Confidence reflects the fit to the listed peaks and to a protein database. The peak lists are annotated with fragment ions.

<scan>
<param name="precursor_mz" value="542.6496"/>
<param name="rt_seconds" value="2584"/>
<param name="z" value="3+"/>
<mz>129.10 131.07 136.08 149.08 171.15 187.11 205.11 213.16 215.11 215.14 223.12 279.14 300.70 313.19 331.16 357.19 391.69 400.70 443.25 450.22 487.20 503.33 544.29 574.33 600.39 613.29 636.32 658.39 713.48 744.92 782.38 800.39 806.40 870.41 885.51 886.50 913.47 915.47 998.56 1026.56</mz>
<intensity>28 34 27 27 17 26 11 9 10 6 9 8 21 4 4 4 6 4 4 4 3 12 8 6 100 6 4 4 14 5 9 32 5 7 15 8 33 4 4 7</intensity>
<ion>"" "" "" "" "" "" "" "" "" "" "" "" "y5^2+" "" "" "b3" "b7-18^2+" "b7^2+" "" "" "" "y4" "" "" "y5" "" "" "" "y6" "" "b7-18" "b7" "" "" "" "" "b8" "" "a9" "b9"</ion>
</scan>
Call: AERIENSLLPSLKR
P(correct): 90%
Next best: none in contention
Modifications: none
Chemical formula: C70H124N22O22
Calculated mass: 1624.9261 Da
Precursor error: +0.6 ppm
Matched intensity: 45%
Bonds covered: 5 of 13
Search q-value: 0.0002
Protein's organism: Plasmodium falciparum
Precursor neutral mass: 1624.927 Da
Order taken from the database: A1-R3, I4-S7, S11-R14

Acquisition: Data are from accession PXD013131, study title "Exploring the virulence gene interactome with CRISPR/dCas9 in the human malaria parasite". The sample was prepared from Plasmodium falciparum 3D7. The sample: strain: 3D7. Peptides were generated by digestion with trypsin. Peptides were fragmented with HCD and the spectra were recorded on Q Exactive HF-X.